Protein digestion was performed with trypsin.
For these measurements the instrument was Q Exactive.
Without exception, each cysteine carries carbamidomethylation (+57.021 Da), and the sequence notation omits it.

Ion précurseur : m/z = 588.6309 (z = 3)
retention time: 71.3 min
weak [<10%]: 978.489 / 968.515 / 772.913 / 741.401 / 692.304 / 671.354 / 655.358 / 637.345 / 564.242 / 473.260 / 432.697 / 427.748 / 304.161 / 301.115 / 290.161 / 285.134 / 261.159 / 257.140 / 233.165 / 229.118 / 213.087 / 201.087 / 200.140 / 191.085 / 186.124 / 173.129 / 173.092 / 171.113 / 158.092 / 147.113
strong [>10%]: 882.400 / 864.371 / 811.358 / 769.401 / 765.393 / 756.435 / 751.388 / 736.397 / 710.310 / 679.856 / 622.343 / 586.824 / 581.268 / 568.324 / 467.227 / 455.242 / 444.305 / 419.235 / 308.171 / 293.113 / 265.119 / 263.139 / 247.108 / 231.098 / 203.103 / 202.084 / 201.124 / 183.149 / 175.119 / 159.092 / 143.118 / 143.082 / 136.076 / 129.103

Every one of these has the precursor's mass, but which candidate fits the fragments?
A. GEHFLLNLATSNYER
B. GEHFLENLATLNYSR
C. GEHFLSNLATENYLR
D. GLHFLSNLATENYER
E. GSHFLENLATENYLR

D
Matched b and y ions: 4 for A, 1 for B, 1 for C, 13 for D and 1 for E.

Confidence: 99%
Identified fragments: 136.076 = immonium Y, 143.118 = a2, 158.092 = y1-NH3, 171.113 = b2, 173.092 = AT internal, 173.129 = LS-CO internal, 175.119 = y1, 201.124 = LS internal, 202.084 = SN internal, 203.103 = TE-CO internal, 213.087 = TE-H2O internal, 231.098 = TE internal, 233.165 = FL-CO internal, 257.140 = HF-CO internal, 261.159 = FL internal, 265.119 = YE-CO internal, 285.134 = HF internal, 290.161 = b3-H2O, 293.113 = YE internal, 304.161 = y2, 308.171 = b3, 432.697 = y7-H2O++, 455.242 = b4, 467.227 = y3, 564.242 = y4-NH3, 568.324 = b5, 581.268 = y4, 637.345 = b6-H2O, 655.358 = b6, 692.304 = y5-H2O, 710.310 = y5, 741.401 = a7, 751.388 = b7-H2O, 769.401 = b7, 811.358 = y6, 882.400 = y7